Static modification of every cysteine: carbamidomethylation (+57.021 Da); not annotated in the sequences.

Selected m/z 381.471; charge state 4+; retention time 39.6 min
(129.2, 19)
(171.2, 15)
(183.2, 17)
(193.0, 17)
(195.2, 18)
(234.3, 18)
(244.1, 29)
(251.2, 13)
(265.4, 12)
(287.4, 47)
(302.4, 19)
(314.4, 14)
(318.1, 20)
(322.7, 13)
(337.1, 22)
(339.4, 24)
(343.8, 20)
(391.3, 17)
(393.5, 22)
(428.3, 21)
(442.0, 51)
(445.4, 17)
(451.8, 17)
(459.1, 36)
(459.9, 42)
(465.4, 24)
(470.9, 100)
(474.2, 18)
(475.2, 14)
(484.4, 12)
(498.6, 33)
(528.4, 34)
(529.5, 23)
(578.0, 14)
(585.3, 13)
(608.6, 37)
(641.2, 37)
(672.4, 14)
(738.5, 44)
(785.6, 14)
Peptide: LGHHLQVPIHFPK, probability 0.99
Modifications: none
Chemical formula: C73H111N21O15
Intensity explained: 56%
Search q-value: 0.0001
Measured neutral mass: 1521.855 Da
Order taken from the database: none
Interpreted peaks: 129.2 = y1-H2O | 171.2 = b2 | 244.1 = y2 | 322.7 = y8+++ | 343.8 = b6++ | 391.3 = y3 | 393.5 = b7++ | 442.0 = b8++ | 445.4 = b4 | 451.8 = y11+++ | 459.9 = b12+++ | 470.9 = y12+++ | 498.6 = b9++ | 528.4 = y4 | 608.6 = y10++ | 641.2 = y5 | 738.5 = y6 | 785.6 = b7

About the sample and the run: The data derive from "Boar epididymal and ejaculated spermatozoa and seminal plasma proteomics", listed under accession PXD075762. Organism: Sus scrofa domesticus. Experimental condition: strain: Pietrain; material: epididymal spermatozoa; health: mature fertile; fraction: gel band 14; extract: SDS extraction, SDS-PAGE in-gel tryptic digest. The enzyme used for digestion was trypsin. These are CID spectra acquired on LTQ Orbitrap Velos. MS2 resolution: low (0.5 m/z tolerance).